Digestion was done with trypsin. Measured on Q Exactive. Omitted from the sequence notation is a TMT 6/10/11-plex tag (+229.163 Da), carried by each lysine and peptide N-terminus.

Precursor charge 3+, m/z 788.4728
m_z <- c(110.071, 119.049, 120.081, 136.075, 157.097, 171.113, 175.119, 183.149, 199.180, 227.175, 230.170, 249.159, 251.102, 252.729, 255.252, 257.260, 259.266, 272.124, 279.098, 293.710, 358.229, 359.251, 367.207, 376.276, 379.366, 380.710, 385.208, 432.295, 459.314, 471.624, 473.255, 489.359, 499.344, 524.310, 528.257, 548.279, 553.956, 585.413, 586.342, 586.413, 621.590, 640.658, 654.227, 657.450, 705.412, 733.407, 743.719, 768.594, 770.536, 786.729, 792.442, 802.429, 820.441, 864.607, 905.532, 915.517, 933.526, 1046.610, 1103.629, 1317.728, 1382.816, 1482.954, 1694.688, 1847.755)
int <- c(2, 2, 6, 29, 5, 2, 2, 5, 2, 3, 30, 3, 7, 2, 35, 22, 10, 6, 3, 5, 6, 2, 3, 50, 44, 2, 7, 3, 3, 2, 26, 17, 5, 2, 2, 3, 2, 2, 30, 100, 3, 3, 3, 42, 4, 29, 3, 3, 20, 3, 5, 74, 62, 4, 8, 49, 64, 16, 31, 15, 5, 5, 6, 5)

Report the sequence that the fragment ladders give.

Precursor: m/z 788.4728; charge: 3+; neutral mass: 2362.397 Da.

y ions, from the C-terminus, starting at water plus a proton (19.018):
y1 376.276: +357.258 = K(+229.16)
y2 489.359: +113.083 = L/I
y3 586.413: +97.054 = P
y4 657.450: +71.037 = A
y5 770.536: +113.086 = L/I
Last y -> MH+ (whole peptide): 1592.87 = residues left unassigned

In the b series, reading runs from the N-terminus and begins at a proton (1.007):
b1 358.229: +357.222 = Q with the terminal +229.16
b2 473.255: +115.026 = D
b3 586.342: +113.087 = L/I
b4 733.407: +147.065 = F
b5 820.441: +87.034 = S
b6 933.526: +113.085 = L/I
b7 1046.610: +113.084 = L/I
b8 1103.629: +57.019 = G
b10 1317.728: +214.099 = a gap (could be D + V, in either order)

Between the cleavages of b 1317.728 and y 770.536, by the precursor mass: 276.15 = a gap (could be L/I + Y, in either order)

From these steps alone: QDLFSLLG(214.099 Da)(276.15 Da)LAPLK. L is written for L/I.

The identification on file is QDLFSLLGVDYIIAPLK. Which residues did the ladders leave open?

214.099 = VD (calculated 214.095)
276.15 = YI (calculated 276.147)
Whole peptide: calculated 2362.392 Da, measured 2362.397.

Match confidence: 0.99
Fragment matches: 586.413 [y3], 802.429 [b5-H2O], 933.526 [b6], 820.441 [b5], 376.276 [y1], 915.517 [b6-H2O], 657.450 [y4], 1103.629 [b8], 586.342 [b3], 230.170 [cleaved tag], 136.075 [imm(Y)], 733.407 [b4], 473.255 [b2], 770.536 [y5], 489.359 [y2], 1046.610 [b7], 1317.728 [b10], 905.532 [a6], 251.102 [internal DY-CO], 385.208 [internal LGVD], 358.229 [b1], 272.124 [internal GVD], 120.081 [imm(F)], 157.097 [internal GV], 293.710 [y3++], 792.442 [a5], 705.412 [a4], 279.098 [internal DY], 227.175 [internal LL], 199.180 [internal LL-CO], 171.113 [internal LG], 359.251 [y1-NH3]